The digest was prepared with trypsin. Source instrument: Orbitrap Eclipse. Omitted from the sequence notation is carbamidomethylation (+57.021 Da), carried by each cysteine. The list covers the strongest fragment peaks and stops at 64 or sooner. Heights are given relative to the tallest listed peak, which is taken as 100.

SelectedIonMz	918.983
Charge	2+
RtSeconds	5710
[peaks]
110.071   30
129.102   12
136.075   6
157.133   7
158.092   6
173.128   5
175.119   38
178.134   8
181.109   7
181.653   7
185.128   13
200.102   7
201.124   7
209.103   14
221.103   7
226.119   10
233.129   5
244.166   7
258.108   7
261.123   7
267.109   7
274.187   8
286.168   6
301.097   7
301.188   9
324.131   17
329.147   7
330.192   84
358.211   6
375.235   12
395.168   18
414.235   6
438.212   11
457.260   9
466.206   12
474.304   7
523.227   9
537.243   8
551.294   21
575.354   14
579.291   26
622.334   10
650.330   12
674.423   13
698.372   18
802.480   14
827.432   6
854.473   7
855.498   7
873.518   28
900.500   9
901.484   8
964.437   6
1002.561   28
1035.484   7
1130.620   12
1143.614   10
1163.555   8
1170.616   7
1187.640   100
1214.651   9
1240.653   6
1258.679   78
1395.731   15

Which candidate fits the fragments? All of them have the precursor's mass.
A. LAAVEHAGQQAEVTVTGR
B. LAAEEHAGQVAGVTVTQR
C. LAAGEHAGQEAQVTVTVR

Answer: C, LAAGEHAGQEAQVTVTVR.

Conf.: secure, 99%
Annotation: 110.071 imm H, 157.133 a(2), 158.092 y(1)-NH3, 173.128 VT-CO internal, 175.119 y(1), 181.109 HA-CO internal, 185.128 b(2), 200.102 AQ internal, 201.124 VT internal, 209.103 HA internal, 258.108 QE internal, 267.109 EH internal, 274.187 y(2), 324.131 GEH internal, 329.147 QEA internal, 358.211 y(3)-NH3, 375.235 y(3), 395.168 AGEH internal, 474.304 y(4), 551.294 a(6), 575.354 y(5), 579.291 b(6), 622.334 a(7), 650.330 b(7), 674.423 y(6), 698.372 y(13)++, 802.480 y(7), 855.498 y(8)-H2O, 873.518 y(8), 1002.561 y(9), 1035.484 b(11), 1130.620 y(10), 1163.555 b(12), 1170.616 y(11)-NH3, 1187.640 y(11), 1240.653 y(12)-H2O, 1258.679 y(12), 1395.731 y(13)